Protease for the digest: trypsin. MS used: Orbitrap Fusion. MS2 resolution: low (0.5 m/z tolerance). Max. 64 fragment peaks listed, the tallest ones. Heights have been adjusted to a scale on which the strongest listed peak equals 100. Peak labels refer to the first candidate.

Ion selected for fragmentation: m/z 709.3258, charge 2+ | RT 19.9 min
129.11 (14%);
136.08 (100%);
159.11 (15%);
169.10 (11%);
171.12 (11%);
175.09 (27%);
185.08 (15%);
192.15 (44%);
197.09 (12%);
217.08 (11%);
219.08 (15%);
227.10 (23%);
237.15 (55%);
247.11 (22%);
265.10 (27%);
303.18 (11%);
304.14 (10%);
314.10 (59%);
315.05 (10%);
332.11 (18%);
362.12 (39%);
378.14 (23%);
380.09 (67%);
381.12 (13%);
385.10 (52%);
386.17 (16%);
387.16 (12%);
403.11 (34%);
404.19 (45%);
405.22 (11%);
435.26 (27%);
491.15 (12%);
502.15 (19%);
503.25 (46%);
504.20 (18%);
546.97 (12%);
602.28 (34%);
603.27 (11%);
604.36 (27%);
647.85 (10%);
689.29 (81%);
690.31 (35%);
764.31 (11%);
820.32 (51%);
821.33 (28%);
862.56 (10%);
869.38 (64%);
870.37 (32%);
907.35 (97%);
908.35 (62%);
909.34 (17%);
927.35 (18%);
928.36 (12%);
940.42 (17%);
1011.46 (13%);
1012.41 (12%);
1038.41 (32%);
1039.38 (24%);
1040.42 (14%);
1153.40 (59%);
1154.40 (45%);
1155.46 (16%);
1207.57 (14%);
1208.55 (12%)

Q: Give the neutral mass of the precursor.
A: From (m/z − 1.00728) × 2 we get 1416.637 Da.

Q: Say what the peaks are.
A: 907.35 [y8]; 689.29 [y6]; 380.09 [b3]; 908.35 [y8 M+1]; 1153.40 [y10]; 237.15 [a2]; 820.32 [y7]; 503.25 [y4]; 404.19 [y3]; 1154.40 [y10 M+1]; 362.12 [b3-H2O]; 690.31 [y6 M+1]; 602.28 [y5]; 1038.41 [y9]; 821.33 [y7 M+1]; 175.09 [y1]; 265.10 [b2]; 1039.38 [y9 M+1]; 247.11 [b2-H2O]; 504.20 [y4 M+1]; 381.12 [b3 M+1]; 303.18 [y2]; 603.27 [y5 M+1]; 405.22 [y3 M+1]

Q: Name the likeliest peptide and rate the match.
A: YTDMSMSVVTQR [0.99]

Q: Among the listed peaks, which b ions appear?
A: b2 and b3.